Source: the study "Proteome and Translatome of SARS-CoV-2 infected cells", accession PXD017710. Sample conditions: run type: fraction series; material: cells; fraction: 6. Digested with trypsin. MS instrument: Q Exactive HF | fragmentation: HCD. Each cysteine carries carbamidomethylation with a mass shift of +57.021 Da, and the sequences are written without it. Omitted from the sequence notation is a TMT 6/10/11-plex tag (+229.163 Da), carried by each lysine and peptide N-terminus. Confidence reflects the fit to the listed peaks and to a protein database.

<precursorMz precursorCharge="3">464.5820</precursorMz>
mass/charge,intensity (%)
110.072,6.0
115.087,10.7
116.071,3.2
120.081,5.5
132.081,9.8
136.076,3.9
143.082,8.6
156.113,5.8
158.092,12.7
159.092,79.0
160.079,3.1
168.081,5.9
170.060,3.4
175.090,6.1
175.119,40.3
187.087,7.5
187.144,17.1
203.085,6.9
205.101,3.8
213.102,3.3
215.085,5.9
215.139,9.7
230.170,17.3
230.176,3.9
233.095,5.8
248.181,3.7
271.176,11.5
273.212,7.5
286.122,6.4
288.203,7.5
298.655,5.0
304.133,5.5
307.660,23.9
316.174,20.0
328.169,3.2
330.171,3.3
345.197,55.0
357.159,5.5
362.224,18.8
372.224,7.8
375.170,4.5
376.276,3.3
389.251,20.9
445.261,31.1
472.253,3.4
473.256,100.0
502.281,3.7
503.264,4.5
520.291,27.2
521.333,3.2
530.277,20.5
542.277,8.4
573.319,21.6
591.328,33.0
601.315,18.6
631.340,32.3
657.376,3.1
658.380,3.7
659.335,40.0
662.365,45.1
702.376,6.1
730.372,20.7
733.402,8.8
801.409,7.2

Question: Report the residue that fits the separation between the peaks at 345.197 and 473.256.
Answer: Spacing 128.059 -> glutamine (Q), residue mass 128.059.

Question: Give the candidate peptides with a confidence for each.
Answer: DQWAAAMTLR (confidence 0.99)

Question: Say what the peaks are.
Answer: 473.256 b2 | 159.092 imm. W | 345.197 b1 | 662.365 y6 | 175.119 y1 | 659.335 b3 | 591.328 y5 | 631.340 a3 | 445.261 a2 | 520.291 y4 | 573.319 y5-H2O | 389.251 y3 | 730.372 b4 | 230.170 intact tag | 187.144 int. TL-CO | 158.092 y1-NH3 | 271.176 y2-NH3 | 115.087 int. AA-CO | 215.139 int. TL | 733.402 y7 | 143.082 int. AA | 372.224 y3-NH3 | 288.203 y2 | 801.409 b5 | 203.085 int. AM | 286.122 int. AMT-H2O | 702.376 a4 | 175.090 int. AM-CO | 215.085 int. MT-H2O | 233.095 int. MT | 304.133 int. AMT | 375.170 int. AAMT | 503.264 y4-NH3 | 205.101 int. MT-CO | 502.281 y4-H2O